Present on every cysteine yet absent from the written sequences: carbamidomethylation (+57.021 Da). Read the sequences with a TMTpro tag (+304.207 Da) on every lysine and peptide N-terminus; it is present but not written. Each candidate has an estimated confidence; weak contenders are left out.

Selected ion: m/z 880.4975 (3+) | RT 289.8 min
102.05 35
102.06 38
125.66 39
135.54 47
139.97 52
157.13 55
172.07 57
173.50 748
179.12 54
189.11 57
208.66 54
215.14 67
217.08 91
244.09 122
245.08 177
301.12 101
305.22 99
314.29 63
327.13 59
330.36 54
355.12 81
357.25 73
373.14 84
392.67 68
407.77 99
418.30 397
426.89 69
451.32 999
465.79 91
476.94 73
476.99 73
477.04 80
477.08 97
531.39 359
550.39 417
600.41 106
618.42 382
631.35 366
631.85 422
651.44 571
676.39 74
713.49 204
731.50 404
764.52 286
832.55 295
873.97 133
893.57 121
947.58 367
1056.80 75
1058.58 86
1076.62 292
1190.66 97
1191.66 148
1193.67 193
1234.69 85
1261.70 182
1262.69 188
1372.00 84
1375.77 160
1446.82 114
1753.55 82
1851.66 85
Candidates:
* LISLTDEN(+0.98)ALAGNEELTVK, probability 90%
* LISLTDENALAGNEELTVK with an M+1 precursor, probability 5%
Chemical formula: C103[13C]14H197N23[15N]4O40 | Precursor error: +5.5 ppm | Intensity explained: 65% | Backbone bonds with an ion: 16 of 18 | Source protein: Endoplasmin (Hsp90b1, P08113) | Species: Mus musculus | Observed mass: 2638.471 Da
Fragment matches, taking the likeliest candidate: 102.06 imm. E; 172.07 internal GN; 215.14 internal LT; 217.08 internal TD; 244.09 internal NE; 245.08 internal DE; 301.12 internal GNE; 305.22 tag ion; 355.12 internal NEE-H2O; 373.14 internal NEE; 418.30 b1; 451.32 y1; 531.39 b2; 550.39 y2; 600.41 b3-H2O; 618.42 b3; 651.44 y3; 713.49 b4-H2O; 731.50 b4; 764.52 y4; 832.55 b5; 893.57 y5; 947.58 b6; 1076.62 b7; 1191.66 b8; 1193.67 y8; 1234.69 a9; 1262.69 b9; 1375.77 b10; 1446.82 b11

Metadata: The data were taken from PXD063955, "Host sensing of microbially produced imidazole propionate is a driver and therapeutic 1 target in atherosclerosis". Source species: Mus musculus. Digestion protease: trypsin. The spectra come from Orbitrap Fusion, and fragmentation was by HCD.